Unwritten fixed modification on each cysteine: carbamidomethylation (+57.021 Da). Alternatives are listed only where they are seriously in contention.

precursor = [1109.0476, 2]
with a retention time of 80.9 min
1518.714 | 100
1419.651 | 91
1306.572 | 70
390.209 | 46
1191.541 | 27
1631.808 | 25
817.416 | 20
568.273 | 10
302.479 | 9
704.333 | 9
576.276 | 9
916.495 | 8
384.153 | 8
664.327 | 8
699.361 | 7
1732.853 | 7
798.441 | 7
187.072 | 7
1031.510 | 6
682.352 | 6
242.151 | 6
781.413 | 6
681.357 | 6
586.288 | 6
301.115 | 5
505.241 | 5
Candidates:
#1 ALGENTIVIDCDVLQADGGTR (99%)
Calculated monoisotopic mass: 2216.0743 Da | Mass error: +2.9 ppm | Backbone bonds with an ion: 14 of 20 | Order not fixed by the main ion series: A1-G3, E4-N5, G18-R21
Peak identities:
y4: 390.209
y5: 505.241
y6: 576.276
y7: 704.333
y8: 817.416
y9: 916.495
y10: 1031.510
y11: 1191.541
y12: 1306.572
y13: 1419.651
y14: 1518.714
y15: 1631.808
y16: 1732.853
b3: 242.151
b6: 586.288
b7: 699.361
b8: 798.441
b6-H2O: 568.273
b7-H2O: 681.357
b7-NH3: 682.352
b8-NH3: 781.413
GE internal: 187.072
GEN internal: 301.115

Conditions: Organism of origin: Microbacterium sp. enzyme=trypsin. Which instrument? Q Exactive HF.